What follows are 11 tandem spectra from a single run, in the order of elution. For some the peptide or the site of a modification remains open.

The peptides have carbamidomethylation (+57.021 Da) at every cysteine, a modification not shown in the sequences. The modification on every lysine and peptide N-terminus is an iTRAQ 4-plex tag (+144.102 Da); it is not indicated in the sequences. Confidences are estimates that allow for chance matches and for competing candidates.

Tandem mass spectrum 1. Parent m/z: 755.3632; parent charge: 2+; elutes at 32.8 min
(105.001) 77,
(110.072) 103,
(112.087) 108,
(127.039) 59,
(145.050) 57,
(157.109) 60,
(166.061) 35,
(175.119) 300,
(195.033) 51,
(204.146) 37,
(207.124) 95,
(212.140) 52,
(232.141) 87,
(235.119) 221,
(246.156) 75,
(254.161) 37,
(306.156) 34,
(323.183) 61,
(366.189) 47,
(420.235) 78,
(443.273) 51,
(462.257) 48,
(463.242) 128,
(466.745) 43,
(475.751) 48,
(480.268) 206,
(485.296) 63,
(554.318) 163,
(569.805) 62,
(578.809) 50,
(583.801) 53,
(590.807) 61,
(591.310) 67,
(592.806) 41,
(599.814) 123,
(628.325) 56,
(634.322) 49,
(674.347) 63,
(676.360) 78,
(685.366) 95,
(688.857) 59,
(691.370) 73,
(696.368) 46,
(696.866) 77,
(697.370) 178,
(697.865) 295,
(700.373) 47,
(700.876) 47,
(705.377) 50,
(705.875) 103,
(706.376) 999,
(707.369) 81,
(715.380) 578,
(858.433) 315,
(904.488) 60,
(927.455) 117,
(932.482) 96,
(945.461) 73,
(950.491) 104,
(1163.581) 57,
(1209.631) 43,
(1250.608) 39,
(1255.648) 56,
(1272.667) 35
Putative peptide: SPRS(ph)PSGHPHAR
Certainty: 98%
Modifications: phosphorylation on S4
Chemical formula: C57[13C]3H97N23[15N]O20P
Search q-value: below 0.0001
Assignments: 175.12 is y1; 246.16 is y2; 480.27 is y4; 674.35 is y6; 858.43 is y8; 232.14 is b1; 485.30 is b3; 157.11 is y1-H2O; 366.19 is y3-NH3; 462.26 is y4-H2O; 463.24 is y4-NH3; 927.46 is y9-H3PO4; 590.81 is y11-H3PO4²⁺; 554.32 is b4-H3PO4; 932.48 is b8-H3PO4; 466.75 is b8-H3PO4²⁺; 583.80 is b10-H3PO4²⁺; 204.15 is a1; 706.38 is precursor-H3PO4²⁺; 207.12 is internal HP-CO; 235.12 is internal HP; 254.16 is internal PR; 306.16 is internal PHA; 110.07 is immonium H; 112.09 is immonium R-NH3; 591.31 is y11-H3PO4²⁺+i

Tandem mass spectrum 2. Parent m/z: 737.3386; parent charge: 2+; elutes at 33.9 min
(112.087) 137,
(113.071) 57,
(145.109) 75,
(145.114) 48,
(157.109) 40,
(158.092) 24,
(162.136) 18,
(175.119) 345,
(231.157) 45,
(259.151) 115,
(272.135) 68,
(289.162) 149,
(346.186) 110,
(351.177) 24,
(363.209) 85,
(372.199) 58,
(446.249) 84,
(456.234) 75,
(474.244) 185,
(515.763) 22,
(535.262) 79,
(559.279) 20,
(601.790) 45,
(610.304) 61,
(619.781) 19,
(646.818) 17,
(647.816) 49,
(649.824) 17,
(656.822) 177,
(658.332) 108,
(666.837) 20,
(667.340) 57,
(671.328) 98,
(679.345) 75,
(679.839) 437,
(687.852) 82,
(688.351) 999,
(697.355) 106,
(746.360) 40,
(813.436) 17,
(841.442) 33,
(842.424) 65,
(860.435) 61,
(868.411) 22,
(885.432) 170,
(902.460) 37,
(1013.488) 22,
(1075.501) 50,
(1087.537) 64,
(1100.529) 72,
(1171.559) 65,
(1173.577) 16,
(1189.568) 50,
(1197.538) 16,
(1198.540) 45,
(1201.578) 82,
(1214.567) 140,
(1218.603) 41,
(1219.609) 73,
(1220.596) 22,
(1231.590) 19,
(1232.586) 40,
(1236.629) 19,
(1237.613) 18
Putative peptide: NSQPNRYT(ph)NR
Certainty: 99%
Modifications: phosphorylation on T8
Chemical formula: C54[13C]3H93N21[15N]O22P
Protein's organism: Mus musculus
Assignments: 175.12 is y1; 289.16 is y2; 259.15 is b1; 346.19 is b2; 474.24 is b3; 841.44 is b6; 157.11 is y1-H2O; 158.09 is y1-NH3; 272.14 is y2-NH3; 372.20 is y3-H3PO4; 535.26 is y4-H3PO4; 902.46 is y7-H3PO4; 515.76 is y8-H3PO4²⁺; 559.28 is y9-H3PO4²⁺; 456.23 is b3-H2O; 1087.54 is b8-H3PO4; 1201.58 is b9-H3PO4; 231.16 is a1; 446.25 is a3; 688.35 is precursor-H3PO4²⁺; 112.09 is immonium R-NH3; 145.11 is tag ion

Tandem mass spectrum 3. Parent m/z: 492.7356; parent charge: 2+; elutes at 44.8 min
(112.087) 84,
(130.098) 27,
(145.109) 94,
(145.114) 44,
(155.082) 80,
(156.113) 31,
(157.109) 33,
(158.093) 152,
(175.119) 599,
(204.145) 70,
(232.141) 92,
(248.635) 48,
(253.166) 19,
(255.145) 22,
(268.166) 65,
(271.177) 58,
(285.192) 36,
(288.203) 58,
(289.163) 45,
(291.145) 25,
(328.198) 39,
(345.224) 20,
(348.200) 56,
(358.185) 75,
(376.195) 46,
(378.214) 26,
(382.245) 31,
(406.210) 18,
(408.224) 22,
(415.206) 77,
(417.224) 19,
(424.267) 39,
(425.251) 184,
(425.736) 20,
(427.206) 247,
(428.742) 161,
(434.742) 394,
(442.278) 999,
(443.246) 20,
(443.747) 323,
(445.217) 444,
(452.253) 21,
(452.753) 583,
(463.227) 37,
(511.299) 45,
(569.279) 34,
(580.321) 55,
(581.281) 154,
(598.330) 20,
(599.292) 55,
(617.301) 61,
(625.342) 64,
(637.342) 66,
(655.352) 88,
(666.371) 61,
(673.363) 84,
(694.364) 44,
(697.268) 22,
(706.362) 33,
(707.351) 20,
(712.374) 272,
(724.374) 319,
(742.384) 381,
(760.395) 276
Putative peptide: SGSS(ph)PGLR
Certainty: 99%
Modifications: phosphorylation on S4
Chemical formula: C34[13C]3H66N12[15N]O16P
Protein's organism: Mus musculus
Assignments: 175.12 is y1; 288.20 is y2; 345.22 is y3; 442.28 is y4; 232.14 is b1; 289.16 is b2; 376.20 is b3; 697.27 is b6; 157.11 is y1-H2O; 158.09 is y1-NH3; 271.18 is y2-NH3; 328.20 is y3-NH3; 424.27 is y4-H2O; 425.25 is y4-NH3; 511.30 is y5-H3PO4; 598.33 is y6-H3PO4; 655.35 is y7-H3PO4; 358.19 is b3-H2O; 445.22 is b4-H3PO4; 599.29 is b6-H3PO4; 712.37 is b7-H3PO4; 204.15 is a1; 348.20 is a3; 443.75 is precursor-H3PO4²⁺; 155.08 is internal PG; 268.17 is internal PGL; 112.09 is immonium R-NH3; 145.11 is tag ion

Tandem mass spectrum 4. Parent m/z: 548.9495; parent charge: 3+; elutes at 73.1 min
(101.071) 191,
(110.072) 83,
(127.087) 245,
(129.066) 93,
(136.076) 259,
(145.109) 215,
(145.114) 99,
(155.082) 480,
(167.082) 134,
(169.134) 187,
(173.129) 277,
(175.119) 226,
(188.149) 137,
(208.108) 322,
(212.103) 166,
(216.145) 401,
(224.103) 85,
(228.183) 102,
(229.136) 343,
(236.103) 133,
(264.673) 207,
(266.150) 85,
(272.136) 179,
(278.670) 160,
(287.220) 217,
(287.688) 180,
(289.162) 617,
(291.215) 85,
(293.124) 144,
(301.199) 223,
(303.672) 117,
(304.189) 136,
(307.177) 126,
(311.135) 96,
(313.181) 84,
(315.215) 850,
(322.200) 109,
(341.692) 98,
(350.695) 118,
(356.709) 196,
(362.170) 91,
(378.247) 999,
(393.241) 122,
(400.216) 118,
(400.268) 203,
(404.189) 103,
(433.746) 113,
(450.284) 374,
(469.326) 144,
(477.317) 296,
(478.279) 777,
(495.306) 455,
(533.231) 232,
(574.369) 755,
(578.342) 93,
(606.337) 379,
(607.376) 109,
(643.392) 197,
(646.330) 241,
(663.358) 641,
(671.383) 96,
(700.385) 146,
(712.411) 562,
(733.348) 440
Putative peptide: AVYQGPGSS(ph)PVKS
Certainty: 90%
Alternative assignments: AVYQGPGS(ph)SPVKS, probability 10%
Too few site-determining ions to place the modification firmly.
Modifications: phosphorylation on S9
Chemical formula: C64[13C]6H114N17[15N]2O24P
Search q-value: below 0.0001
Protein's organism: Mus musculus
Assignments, assuming the first: 378.25 is y2; 477.32 is y3; 574.37 is y4; 287.69 is y4²⁺; 216.15 is b1; 315.22 is b2; 478.28 is b3; 606.34 is b4; 663.36 is b5; 643.39 is y5-H3PO4; 322.20 is y5-H3PO4²⁺; 646.33 is b5-NH3; 188.15 is a1; 287.22 is a2; 450.28 is a3; 578.34 is a4; 127.09 is internal GP-CO; 155.08 is internal GP; 212.10 is internal GPG; 469.33 is internal PVK; 101.07 is immonium Q; 136.08 is immonium Y; 145.11 is tag ion

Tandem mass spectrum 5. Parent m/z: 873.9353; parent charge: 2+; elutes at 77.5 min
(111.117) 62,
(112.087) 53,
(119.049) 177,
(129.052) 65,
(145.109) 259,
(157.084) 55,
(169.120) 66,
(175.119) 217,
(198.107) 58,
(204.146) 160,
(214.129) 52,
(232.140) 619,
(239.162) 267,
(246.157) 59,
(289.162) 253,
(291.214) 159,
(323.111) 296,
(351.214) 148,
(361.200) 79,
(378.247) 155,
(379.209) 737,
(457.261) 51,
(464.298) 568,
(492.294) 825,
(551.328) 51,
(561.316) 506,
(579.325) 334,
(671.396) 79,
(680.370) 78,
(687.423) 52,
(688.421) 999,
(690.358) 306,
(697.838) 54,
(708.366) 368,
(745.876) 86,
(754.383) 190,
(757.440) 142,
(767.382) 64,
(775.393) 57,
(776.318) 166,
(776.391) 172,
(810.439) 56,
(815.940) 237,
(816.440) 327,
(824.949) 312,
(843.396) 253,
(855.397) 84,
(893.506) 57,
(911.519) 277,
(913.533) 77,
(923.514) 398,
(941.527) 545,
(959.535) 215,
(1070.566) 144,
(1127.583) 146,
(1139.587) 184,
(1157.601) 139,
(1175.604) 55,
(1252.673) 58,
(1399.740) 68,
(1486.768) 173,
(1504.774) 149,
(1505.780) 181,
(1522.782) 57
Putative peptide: SFLSEPSS(ph)PGRSK
Certainty: 95%
Modifications: phosphorylation on S8
Chemical formula: C67[13C]6H120N19[15N]2O26P
Protein's organism: Mus musculus
Assignments: 291.21 is y1; 378.25 is y2; 688.42 is y5; 232.14 is b1; 379.21 is b2; 492.29 is b3; 579.33 is b4; 708.37 is b5; 671.40 is y5-NH3; 757.44 is y6-H3PO4; 941.53 is y8-H3PO4; 1070.57 is y9-H3PO4; 1157.60 is y10-H3PO4; 361.20 is b2-H2O; 561.32 is b4-H2O; 690.36 is b5-H2O; 204.15 is a1; 351.21 is a2; 464.30 is a3; 551.33 is a4; 680.37 is a5; 824.95 is precursor-H3PO4²⁺; 214.13 is internal GR; 112.09 is immonium R-NH3; 145.11 is tag ion

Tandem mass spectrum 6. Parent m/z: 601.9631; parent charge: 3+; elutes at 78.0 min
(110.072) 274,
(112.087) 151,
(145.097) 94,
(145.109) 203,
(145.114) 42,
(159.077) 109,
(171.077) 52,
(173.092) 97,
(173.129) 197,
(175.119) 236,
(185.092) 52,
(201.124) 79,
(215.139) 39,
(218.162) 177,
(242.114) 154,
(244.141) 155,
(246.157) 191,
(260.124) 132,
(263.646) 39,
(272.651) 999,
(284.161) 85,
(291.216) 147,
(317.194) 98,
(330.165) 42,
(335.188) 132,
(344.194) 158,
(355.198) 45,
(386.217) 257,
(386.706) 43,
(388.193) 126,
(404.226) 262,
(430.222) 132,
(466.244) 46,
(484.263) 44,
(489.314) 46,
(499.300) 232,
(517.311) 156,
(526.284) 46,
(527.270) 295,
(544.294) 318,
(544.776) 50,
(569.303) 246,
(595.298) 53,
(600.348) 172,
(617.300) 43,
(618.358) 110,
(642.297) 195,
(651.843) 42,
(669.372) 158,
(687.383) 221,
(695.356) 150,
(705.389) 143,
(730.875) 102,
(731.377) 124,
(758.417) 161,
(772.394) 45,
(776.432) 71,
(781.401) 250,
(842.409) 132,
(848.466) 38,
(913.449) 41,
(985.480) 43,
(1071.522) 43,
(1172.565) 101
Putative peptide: TASLTSAASIDGSRS(ph)R
Certainty: 75%
Alternative assignments: TASLTSAASIDGS(ph)RSR, probability 20%
Too few site-determining ions to place the modification firmly.
Protein's organism: Mus musculus
Assignments, assuming the first: 175.12 is y1; 246.16 is b1; 317.19 is b2; 404.23 is b3; 517.31 is b4; 618.36 is b5; 705.39 is b6; 776.43 is b7; 244.14 is y2-H3PO4; 544.29 is y5-H3PO4; 272.65 is y5-H3PO4²⁺; 330.17 is y6-H3PO4²⁺; 386.71 is y7-H3PO4²⁺; 430.22 is y8-H3PO4²⁺; 544.78 is y11-H3PO4²⁺; 595.30 is y12-H3PO4²⁺; 651.84 is y13-H3PO4²⁺; 695.36 is y14-H3PO4²⁺; 730.88 is y15-H3PO4²⁺; 386.22 is b3-H2O; 499.30 is b4-H2O; 600.35 is b5-H2O; 687.38 is b6-H2O; 758.42 is b7-H2O; 218.16 is a1; 489.31 is a4; 569.30 is precursor-H3PO4³⁺; 159.08 is internal AS; 173.13 is internal SL-CO; 201.12 is internal SL; 215.14 is internal LT; 242.11 is internal TSA-H2O; 260.12 is internal TSA; 112.09 is immonium R-NH3; 145.11 is tag ion; 731.38 is y15-H3PO4²⁺+i

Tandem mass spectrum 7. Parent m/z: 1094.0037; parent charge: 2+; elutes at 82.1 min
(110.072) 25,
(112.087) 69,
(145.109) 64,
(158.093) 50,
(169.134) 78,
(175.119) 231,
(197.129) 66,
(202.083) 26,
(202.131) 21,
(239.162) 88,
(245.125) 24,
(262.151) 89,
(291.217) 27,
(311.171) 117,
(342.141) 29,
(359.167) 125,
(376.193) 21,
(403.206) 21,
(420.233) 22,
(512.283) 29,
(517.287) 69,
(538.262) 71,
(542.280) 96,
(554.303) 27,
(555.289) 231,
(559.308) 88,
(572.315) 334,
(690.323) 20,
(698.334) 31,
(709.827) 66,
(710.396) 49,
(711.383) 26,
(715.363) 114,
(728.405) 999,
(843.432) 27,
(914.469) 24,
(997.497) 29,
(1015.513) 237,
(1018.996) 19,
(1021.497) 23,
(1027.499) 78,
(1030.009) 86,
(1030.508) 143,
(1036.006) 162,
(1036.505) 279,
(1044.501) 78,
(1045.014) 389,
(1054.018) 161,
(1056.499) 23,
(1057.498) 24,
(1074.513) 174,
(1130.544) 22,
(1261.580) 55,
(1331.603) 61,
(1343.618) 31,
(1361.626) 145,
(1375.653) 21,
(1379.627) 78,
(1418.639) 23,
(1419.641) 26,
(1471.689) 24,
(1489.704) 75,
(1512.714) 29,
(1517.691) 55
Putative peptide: GSNRSS(ph)LMDTADGVPVNSR
Certainty: 55%
Alternative assignments: GSNRS(ph)SLMDTADGVPVNSR, probability 40%
Too few site-determining ions to place the modification firmly.
Protein's organism: Mus musculus
Assignments, assuming the first: 175.12 is y1; 262.15 is y2; 376.19 is y3; 572.32 is y5; 728.41 is y7; 843.43 is y8; 914.47 is y9; 1015.51 is y10; 1130.54 is y11; 1261.58 is y12; 202.13 is b1; 403.21 is b3; 559.31 is b4; 158.09 is y1-NH3; 245.13 is y2-NH3; 359.17 is y3-NH3; 554.30 is y5-H2O; 555.29 is y5-NH3; 710.40 is y7-H2O; 711.38 is y7-NH3; 997.50 is y10-H2O; 542.28 is b4-NH3; 715.36 is b6-H3PO4; 1074.51 is b9-H3PO4; 1361.63 is b12-H3PO4; 1418.64 is b13-H3PO4; 709.83 is b13-H3PO4²⁺; 1045.01 is precursor-H3PO4²⁺; 169.13 is internal VP-CO; 197.13 is internal VP; 202.08 is internal SN; 311.17 is internal PVN; 112.09 is immonium R-NH3; 145.11 is tag ion; 1419.64 is b13-H3PO4+i

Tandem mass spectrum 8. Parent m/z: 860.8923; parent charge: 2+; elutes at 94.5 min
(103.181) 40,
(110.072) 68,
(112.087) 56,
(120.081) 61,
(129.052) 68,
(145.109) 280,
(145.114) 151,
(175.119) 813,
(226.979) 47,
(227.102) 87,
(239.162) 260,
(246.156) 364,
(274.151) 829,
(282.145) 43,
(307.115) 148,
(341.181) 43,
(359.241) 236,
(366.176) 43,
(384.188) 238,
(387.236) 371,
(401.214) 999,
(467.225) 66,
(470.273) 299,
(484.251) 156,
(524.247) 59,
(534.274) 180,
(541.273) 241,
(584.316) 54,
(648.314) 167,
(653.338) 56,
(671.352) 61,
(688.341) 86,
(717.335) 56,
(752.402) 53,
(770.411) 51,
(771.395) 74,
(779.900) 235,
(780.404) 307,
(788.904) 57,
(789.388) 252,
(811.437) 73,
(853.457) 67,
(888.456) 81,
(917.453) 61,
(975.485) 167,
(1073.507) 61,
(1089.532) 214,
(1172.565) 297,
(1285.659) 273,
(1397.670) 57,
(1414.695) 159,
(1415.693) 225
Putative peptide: EIM(ox)NSVTFGT(ph)PER
Certainty: 99%
Modifications: oxidation on M3 and phosphorylation on T10
Chemical formula: C67[13C]3H114N18[15N]O27PS
Protein's organism: Mus musculus
Assignments: 175.12 is y1; 401.21 is y3; 274.15 is b1; 387.24 is b2; 534.27 is b3; 648.31 is b4; 384.19 is y3-NH3; 484.25 is y4-H3PO4; 541.27 is y5-H3PO4; 688.34 is y6-H3PO4; 789.39 is y7-H3PO4; 888.46 is y8-H3PO4; 975.49 is y9-H3PO4; 1089.53 is y10-H3PO4; 470.27 is b3-CH4SO; 584.32 is b4-CH4SO; 671.35 is b5-CH4SO; 717.34 is b5-H2O; 770.41 is b6-CH4SO; 917.45 is b7-H2O; 246.16 is a1; 359.24 is a2; 227.10 is internal PE; 112.09 is immonium R-NH3; 120.08 is immonium F; 145.11 is tag ion

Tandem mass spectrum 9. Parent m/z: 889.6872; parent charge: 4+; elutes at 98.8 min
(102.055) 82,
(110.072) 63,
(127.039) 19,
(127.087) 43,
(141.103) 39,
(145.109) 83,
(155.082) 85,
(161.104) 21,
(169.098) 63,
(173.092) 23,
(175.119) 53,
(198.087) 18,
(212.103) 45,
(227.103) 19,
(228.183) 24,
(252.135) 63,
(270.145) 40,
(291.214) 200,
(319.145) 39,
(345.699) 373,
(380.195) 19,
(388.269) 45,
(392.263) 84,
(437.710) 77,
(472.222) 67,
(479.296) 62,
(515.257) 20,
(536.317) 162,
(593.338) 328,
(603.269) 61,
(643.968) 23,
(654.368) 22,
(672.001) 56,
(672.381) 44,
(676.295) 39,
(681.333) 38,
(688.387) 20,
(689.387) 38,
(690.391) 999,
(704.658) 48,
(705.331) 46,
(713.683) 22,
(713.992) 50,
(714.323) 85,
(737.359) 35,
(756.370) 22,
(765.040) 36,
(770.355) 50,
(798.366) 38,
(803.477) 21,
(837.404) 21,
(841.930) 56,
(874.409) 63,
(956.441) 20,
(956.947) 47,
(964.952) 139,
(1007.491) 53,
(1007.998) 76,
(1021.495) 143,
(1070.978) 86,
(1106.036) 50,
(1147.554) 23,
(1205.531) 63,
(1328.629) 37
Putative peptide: SQNREDS(ph)FDYSKSNLPATAGSEIPGGSTK
Certainty: 90%
Modifications: phosphorylation on S7
Chemical formula: C139[13C]9H236N40[15N]3O56P
Protein's organism: Mus musculus
Assignments: 291.21 is y1; 392.26 is y2; 479.30 is y3; 536.32 is y4; 593.34 is y5; 690.39 is y6; 345.70 is y6²⁺; 803.48 is y7; 380.20 is b5²⁺; 874.41 is b6; 437.71 is b6²⁺; 676.30 is b14³⁺; 713.99 is b15³⁺; 672.38 is y6-H2O; 472.22 is b7-H3PO4²⁺; 1205.53 is b9-H3PO4; 603.27 is b9-H3PO4²⁺; 964.95 is b14-H3PO4²⁺; 1021.50 is b15-H3PO4²⁺; 127.09 is internal PG-CO; 141.10 is internal PA-CO; 155.08 is internal PG; 169.10 is internal PA; 173.09 is internal AT; 212.10 is internal PGG; 252.14 is internal PAT-H2O; 270.15 is internal PAT; 102.06 is immonium E; 145.11 is tag ion; 714.32 is b15³⁺+i

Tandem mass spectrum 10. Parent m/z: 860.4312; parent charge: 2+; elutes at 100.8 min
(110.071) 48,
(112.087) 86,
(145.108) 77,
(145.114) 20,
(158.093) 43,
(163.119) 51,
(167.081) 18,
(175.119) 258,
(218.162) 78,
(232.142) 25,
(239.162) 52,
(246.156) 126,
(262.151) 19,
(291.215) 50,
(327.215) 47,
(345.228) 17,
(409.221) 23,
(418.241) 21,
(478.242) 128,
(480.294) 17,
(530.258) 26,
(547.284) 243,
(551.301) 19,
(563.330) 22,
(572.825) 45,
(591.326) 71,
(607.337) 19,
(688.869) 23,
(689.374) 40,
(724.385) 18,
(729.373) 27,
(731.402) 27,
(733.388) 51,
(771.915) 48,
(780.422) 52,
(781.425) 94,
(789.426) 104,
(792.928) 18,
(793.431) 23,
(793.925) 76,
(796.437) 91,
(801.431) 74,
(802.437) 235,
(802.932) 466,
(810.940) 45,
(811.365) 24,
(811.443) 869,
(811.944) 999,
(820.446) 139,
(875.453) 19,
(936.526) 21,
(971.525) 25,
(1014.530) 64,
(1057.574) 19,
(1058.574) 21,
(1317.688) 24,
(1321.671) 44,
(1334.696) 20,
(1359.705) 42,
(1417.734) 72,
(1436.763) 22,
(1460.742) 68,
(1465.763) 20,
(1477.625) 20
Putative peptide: TYS(ph)LGSALRPSTSR
Certainty: 99%
Modifications: phosphorylation on S3
Chemical formula: C67[13C]3H119N21[15N]O26P
Protein's organism: Mus musculus
Assignments: 175.12 is y1; 262.15 is y2; 547.28 is y5; 572.83 is y11²⁺; 246.16 is b1; 409.22 is b2; 158.09 is y1-NH3; 530.26 is y5-NH3; 1014.53 is y10-NH3; 607.34 is y12-H3PO4²⁺; 688.87 is y13-H3PO4²⁺; 478.24 is b3-H3PO4; 591.33 is b4-H3PO4; 724.39 is b13-H3PO4²⁺; 218.16 is a1; 811.44 is precursor-H3PO4²⁺; 112.09 is immonium R-NH3; 145.11 is tag ion; 811.94 is precursor-H3PO4²⁺+i

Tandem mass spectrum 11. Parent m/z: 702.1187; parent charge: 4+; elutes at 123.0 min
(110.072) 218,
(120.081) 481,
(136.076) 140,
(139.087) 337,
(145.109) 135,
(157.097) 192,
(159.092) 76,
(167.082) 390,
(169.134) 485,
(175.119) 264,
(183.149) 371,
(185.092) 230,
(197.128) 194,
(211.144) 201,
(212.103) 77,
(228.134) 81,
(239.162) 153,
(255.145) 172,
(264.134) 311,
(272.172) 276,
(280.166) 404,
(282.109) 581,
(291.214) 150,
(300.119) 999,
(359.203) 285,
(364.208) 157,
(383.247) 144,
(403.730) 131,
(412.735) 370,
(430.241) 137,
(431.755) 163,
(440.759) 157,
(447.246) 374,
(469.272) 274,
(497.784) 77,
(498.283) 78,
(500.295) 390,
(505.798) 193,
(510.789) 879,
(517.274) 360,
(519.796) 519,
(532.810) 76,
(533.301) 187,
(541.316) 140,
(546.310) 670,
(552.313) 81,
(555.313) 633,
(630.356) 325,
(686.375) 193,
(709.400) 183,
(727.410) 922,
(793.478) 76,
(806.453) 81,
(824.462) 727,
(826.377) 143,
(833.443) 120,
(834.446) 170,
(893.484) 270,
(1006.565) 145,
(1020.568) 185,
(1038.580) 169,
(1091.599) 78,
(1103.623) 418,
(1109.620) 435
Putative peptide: KTQFSGTAPVPSDPLS(ph)PPLSASPR
Certainty: 99%
Modifications: phosphorylation on S16
Chemical formula: C116[13C]6H198N31[15N]2O40P
Protein's organism: Mus musculus
Assignments: 175.12 is y1; 272.17 is y2; 359.20 is y3; 430.24 is y4; 517.27 is y5; 630.36 is y6; 727.41 is y7; 364.21 is y7²⁺; 824.46 is y8; 412.74 is y8²⁺; 793.48 is b4; 440.76 is b5²⁺; 469.27 is b6²⁺; 1038.58 is b7; 519.80 is b7²⁺; 1109.62 is b8; 555.31 is b8²⁺; 255.15 is y2-NH3; 709.40 is y7-H2O; 806.45 is y8-H2O; 403.73 is y8-H2O²⁺; 893.48 is y9-H3PO4; 447.25 is y9-H3PO4²⁺; 1006.57 is y10-H3PO4; 1103.62 is y11-H3PO4; 552.31 is y11-H3PO4²⁺; 431.76 is b5-H2O²⁺; 1020.57 is b7-H2O; 510.79 is b7-H2O²⁺; 1091.60 is b8-H2O; 546.31 is b8-H2O²⁺; 157.10 is internal PS-CO; 167.08 is internal PS-H2O; 169.13 is internal PV-CO; 183.15 is internal PL-CO; 185.09 is internal PS; 197.13 is internal PV; 211.14 is internal PL; 282.11 is internal PSD-H2O; 300.12 is internal PSD; 120.08 is immonium F; 145.11 is tag ion

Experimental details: Species sampled: Mus musculus. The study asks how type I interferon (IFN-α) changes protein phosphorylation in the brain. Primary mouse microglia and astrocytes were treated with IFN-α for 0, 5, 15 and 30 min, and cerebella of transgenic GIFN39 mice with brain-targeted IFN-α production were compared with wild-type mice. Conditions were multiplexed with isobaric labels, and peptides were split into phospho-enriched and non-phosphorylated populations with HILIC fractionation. Sample details: material: primary astrocytes; extract: singly phosphorylated peptides; fraction: 2. Protein digestion was performed with trypsin. Instrument for these spectra: Q Exactive.